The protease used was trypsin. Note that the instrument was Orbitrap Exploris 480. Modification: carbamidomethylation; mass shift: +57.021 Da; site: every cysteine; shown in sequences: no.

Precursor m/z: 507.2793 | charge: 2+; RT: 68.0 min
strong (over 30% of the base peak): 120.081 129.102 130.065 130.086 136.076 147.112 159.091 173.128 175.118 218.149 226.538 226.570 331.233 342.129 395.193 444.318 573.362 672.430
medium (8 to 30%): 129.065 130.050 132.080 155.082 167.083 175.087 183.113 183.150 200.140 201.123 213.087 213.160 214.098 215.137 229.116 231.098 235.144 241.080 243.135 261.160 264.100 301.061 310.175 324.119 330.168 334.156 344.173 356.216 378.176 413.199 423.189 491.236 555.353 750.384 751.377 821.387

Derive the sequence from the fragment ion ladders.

Neutral mass 1012.544 Da (precursor m/z 507.2793, 2+).

y ions in order from the C-terminus, measured from water plus a proton (19.018):
y1 147.112: +128.094 = K
y2 218.149: +71.037 = A
y3 331.233: +113.084 = L/I
y4 444.318: +113.085 = L/I
y5 573.362: +129.044 = E
y6 672.430: +99.068 = V
From the last y ion up to MH+: 341.12 = a gap, not read here

Here is the b series, read from the N-terminus and starting from a proton (1.007):
b(n) 241.080: +240.073 = a gap, not read here
b(n) 342.129: +101.049 = T

These steps get as far as (240.073 Da)TVELLAK, leaving the gaps open. Any L could be I.

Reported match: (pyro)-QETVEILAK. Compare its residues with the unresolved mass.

(pyro)-QE weighs 240.075, for the gap of 240.073.
Calculated mass 1012.544 Da; observed 1012.544 Da.

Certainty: 0.99
Ions assigned:
573.362 y5
129.102 y1-18
218.149 y2
147.112 y1
331.233 y3
444.318 y4
130.086 y1-17
342.129 b3
672.430 y6
213.087 a2
555.353 y5-18
241.080 b2
201.123 y2-17
356.216 EIL internal
330.168 ETV internal
423.189 b4-18
200.140 y2-18
324.119 b3-18